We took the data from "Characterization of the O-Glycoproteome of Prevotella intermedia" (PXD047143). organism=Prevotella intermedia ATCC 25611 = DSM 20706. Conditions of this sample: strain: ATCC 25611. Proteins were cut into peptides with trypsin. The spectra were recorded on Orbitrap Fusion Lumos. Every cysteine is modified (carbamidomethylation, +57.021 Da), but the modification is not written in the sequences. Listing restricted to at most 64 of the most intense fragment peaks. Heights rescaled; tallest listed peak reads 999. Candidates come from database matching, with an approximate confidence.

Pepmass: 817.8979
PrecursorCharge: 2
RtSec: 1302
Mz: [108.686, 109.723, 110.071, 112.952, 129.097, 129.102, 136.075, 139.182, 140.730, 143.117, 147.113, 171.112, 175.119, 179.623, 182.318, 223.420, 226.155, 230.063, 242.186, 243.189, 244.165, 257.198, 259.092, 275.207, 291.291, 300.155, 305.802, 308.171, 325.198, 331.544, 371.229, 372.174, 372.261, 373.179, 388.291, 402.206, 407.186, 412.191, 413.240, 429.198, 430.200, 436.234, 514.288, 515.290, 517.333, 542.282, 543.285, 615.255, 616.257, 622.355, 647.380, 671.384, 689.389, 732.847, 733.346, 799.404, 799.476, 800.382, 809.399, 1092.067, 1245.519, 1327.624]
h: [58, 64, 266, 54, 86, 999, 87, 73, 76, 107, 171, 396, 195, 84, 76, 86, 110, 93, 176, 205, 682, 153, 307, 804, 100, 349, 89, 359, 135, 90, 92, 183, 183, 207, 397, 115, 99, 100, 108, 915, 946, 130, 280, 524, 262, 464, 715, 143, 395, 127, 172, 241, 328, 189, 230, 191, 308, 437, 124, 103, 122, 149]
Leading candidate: GLHQNNAYDSYKPK (99%)
Formula: C72H107N21O23
Precursor error: -2.2 ppm
Matched intensity: 28%
Measured neutral mass: 1633.781 Da
Ions assigned:
m/z 110.071: imm H
m/z 129.102: y1-H2O+
m/z 136.075: imm Y
m/z 143.117: a2+
m/z 147.113: y1+
m/z 171.112: b2+
m/z 226.155: y2-H2O+
m/z 244.165: y2+
m/z 308.171: b3+
m/z 372.261: y3+
m/z 436.234: b4+
m/z 622.355: y5+
m/z 732.847: y12++
m/z 733.346: y12++ M+1
m/z 1245.519: b11-H2O+
m/z 1327.624: y11+